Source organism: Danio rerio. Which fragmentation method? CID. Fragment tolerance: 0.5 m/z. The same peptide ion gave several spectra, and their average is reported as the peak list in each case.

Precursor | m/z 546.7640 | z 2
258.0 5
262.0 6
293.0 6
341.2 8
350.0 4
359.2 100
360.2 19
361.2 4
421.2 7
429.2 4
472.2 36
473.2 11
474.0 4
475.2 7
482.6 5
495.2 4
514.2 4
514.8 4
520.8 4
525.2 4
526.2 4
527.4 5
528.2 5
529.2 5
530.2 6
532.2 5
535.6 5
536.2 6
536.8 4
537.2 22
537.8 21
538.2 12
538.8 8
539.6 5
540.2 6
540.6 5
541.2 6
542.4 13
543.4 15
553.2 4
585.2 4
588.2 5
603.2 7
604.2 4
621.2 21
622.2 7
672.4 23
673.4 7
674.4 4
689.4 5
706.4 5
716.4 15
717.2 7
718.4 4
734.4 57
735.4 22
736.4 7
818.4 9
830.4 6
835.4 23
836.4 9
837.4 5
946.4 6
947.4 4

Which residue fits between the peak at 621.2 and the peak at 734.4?
Taking the difference yields 113.2, in agreement with leucine or isoleucine (L/I), residue mass 113.1.

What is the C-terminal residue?
The residue is lysine (K).

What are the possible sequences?
AGEYEALPDK
Confidence in the match: 0.99

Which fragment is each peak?
359.2 y3; 472.2 y4; 543.4 y5; 672.4 y6; 835.4 y7; 421.2 b4; 621.2 b6; 734.4 b7; 946.4 b9; 341.2 y3-H2O; 818.4 y7-NH3; 532.2 b5-H2O; 603.2 b6-H2O; 716.4 b7-H2O; 706.4 a7; 537.8 precursor-H2O++; 360.2 y3 isotope; 473.2 y4 isotope; 622.2 b6 isotope; 673.4 y6 isotope; 735.4 b7 isotope; 836.4 y7 isotope

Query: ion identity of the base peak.
m/z 359.2 is identified as y3, representing the last 3 residues (PDK), charge 1+.

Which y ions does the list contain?
y3, y4, y5, y6 and y7.